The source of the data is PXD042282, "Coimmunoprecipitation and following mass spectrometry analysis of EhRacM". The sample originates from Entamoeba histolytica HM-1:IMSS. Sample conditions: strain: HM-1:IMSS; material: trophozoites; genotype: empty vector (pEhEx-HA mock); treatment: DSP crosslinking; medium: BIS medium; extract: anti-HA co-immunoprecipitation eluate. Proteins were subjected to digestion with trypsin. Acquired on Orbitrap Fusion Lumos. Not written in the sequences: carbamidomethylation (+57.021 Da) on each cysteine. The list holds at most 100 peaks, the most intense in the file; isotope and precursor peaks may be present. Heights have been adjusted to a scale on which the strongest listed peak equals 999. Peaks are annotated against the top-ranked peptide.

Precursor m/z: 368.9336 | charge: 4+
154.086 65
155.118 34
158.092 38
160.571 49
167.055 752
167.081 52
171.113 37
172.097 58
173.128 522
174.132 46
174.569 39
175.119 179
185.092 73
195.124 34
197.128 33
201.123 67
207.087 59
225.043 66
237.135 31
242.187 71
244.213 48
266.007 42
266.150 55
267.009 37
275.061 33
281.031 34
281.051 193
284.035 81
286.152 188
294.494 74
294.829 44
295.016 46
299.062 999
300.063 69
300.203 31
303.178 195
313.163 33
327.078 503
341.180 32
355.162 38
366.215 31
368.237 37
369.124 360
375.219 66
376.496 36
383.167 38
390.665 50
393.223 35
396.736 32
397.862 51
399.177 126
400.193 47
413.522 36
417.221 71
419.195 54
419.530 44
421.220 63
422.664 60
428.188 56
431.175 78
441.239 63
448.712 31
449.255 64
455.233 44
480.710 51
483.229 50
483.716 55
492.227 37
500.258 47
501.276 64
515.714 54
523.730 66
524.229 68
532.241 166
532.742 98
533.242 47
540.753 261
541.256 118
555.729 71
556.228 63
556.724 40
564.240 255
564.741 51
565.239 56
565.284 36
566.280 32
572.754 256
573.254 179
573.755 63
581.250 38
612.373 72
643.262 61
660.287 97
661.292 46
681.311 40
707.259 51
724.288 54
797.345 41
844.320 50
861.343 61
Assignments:
175.119: y_1
303.178: y_2
417.221: y_3
724.288: y_5
861.343: y_6
431.175: y_6²⁺
480.710: y_7²⁺
524.229: y_8²⁺
572.754: y_9²⁺
201.123: b_2
612.373: b_6
375.219: b_7²⁺
455.233: b_8²⁺
158.092: y_1-NH3
286.152: y_2-NH3
400.193: y_3-NH3
500.258: y_4-CH4SO
660.287: y_5-CH4SO
707.259: y_5-NH3
797.345: y_6-CH4SO
844.320: y_6-NH3
399.177: y_6-CH4SO²⁺
422.664: y_6-NH3²⁺
448.712: y_7-CH4SO²⁺
492.227: y_8-CH4SO²⁺
515.714: y_8-NH3²⁺
540.753: y_9-CH4SO²⁺
564.240: y_9-NH3²⁺
366.215: b_7-H2O²⁺
173.128: a_2
421.220: internal-PSVH
581.250: internal-PSVHC
174.132: a_2 13C
541.256: y_9-CH4SO²⁺ 13C
564.741: y_9-NH3²⁺ 13C
565.239: y_9-NH3²⁺ 13C2
573.254: y_9²⁺ 13C
573.755: y_9²⁺ 13C2
661.292: y_5-CH4SO 13C
Rank 1: SLKPSVHCM[Oxidation]NQR (prob. 99%)
Chemical formula: C59H101N21O19S2 | Calculated monoisotopic mass: 1471.7024 Da | Mass error: +2.0 ppm | Cleavages seen: 10 of 11